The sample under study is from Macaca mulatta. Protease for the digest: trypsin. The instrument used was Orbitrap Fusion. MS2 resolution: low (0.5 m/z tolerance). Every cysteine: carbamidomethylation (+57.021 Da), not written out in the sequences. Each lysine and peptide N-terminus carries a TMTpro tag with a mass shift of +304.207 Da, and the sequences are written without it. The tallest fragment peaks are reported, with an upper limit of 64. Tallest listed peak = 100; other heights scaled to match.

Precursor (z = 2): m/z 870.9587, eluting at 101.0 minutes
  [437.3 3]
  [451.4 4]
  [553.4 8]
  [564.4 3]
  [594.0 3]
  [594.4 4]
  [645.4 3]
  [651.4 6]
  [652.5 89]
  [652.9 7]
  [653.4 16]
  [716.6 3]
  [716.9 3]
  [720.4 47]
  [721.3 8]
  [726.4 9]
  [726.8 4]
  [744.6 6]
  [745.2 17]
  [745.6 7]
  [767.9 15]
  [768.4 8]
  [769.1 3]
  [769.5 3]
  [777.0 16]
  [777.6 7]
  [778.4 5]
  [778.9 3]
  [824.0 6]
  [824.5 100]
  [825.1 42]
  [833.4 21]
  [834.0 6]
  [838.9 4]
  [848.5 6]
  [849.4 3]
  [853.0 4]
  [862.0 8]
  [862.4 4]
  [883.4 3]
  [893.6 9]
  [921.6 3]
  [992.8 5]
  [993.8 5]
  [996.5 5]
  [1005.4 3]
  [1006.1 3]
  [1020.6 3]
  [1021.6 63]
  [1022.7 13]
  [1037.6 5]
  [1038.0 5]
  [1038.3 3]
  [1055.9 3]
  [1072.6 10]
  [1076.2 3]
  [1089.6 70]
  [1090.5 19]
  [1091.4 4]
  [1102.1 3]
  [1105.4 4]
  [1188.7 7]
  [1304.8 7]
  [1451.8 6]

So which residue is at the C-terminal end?
Glycine [G].

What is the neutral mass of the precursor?
The calculation (m/z − 1.00728) × 2 returns 1739.903 Da.

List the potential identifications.
TFVPGSQPGEFTLG
How sure: 0.99

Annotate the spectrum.
437.3,y4
720.4,y7 +PGE
848.5,y8 +Q
1089.6,y11 +PGS
1188.7,y12 +V
553.4,b2 +TF
652.5,b3 +V
893.6,b6 +PGS
1021.6,b7 +Q
1304.8,b10 +PGE
1451.8,b11 +F
1072.6,y11-NH3
862.0,prec-H2O++
721.3,y7 isotope
849.4,y8 isotope
1022.7,b7 isotope
1090.5,y11 isotope